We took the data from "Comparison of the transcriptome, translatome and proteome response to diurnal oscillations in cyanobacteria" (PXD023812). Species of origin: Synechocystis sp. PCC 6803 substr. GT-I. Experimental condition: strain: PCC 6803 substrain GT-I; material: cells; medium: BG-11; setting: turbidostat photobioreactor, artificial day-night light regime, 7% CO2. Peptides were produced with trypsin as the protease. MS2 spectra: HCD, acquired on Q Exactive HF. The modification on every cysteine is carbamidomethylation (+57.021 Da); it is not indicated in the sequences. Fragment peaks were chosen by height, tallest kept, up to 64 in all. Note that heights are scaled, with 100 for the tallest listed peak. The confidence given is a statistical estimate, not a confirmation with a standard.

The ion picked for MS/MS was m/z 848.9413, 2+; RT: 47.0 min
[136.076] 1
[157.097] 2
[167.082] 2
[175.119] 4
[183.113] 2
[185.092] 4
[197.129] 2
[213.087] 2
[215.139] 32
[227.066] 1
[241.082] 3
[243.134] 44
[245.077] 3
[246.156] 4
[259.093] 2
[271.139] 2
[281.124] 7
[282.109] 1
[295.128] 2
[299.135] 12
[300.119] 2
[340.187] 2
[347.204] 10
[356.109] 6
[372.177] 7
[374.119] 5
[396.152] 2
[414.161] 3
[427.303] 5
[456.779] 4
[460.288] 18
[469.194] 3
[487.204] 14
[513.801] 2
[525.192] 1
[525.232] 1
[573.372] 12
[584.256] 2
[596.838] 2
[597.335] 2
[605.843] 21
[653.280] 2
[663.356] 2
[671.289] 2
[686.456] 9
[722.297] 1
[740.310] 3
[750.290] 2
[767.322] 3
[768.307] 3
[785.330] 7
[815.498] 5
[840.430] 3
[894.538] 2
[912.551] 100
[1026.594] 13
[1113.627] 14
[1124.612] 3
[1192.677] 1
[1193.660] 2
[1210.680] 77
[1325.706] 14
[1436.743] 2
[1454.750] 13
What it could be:
1) LEEDPSNPELILTAR	0.99
PTMs: none; Calculated mass: 1695.8679 Da; Error: +0.1 ppm; Share of listed intensity explained: 95%; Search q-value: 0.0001; From protein: Probable transcriptional regulator ycf27 (slr0947, P74314); Protein's organism: Synechocystis sp.; Observed mass: 1695.868 Da; Residues whose order the peaks leave open: L1-E2
Assignments: 157.097 = int(PS-CO) | 167.082 = int(PS-H2O) | 175.119 = y1 | 185.092 = int(PS) | 213.087 = int(DP) | 215.139 = a2 | 227.066 = int(ED-H2O) | 241.082 = int(EE-H2O) | 243.134 = b2 | 245.077 = int(ED) | 246.156 = y2 | 259.093 = int(EE) | 281.124 = int(PSN-H2O) | 282.109 = int(DPS-H2O) | 299.135 = int(PSN) | 300.119 = int(DPS) | 340.187 = int(PEL) | 347.204 = y3 | 356.109 = int(EED-H2O) | 372.177 = b3 | 374.119 = int(EED) | 414.161 = int(DPSN) | 456.779 = y8 2+ | 460.288 = y4 | 469.194 = b4-H2O | 487.204 = b4 | 513.801 = y9 2+ | 525.232 = int(PSNPE) | 573.372 = y5 | 584.256 = b5 | 596.838 = y11-H2O 2+ | 597.335 = y11-NH3 2+ | 605.843 = y11 2+ | 653.280 = b6-H2O | 663.356 = y12 2+ | 671.289 = b6 | 686.456 = y6 | 767.322 = b7-H2O | 768.307 = b7-NH3 | 785.330 = b7 | 815.498 = y7 | 840.430 = precursor-NH3 2+ | 894.538 = y8-H2O | 912.551 = y8 | 1026.594 = y9 | 1113.627 = y10 | 1192.677 = y11-H2O | 1193.660 = y11-NH3 | 1210.680 = y11 | 1325.706 = y12 | 1436.743 = y13-H2O | 1454.750 = y13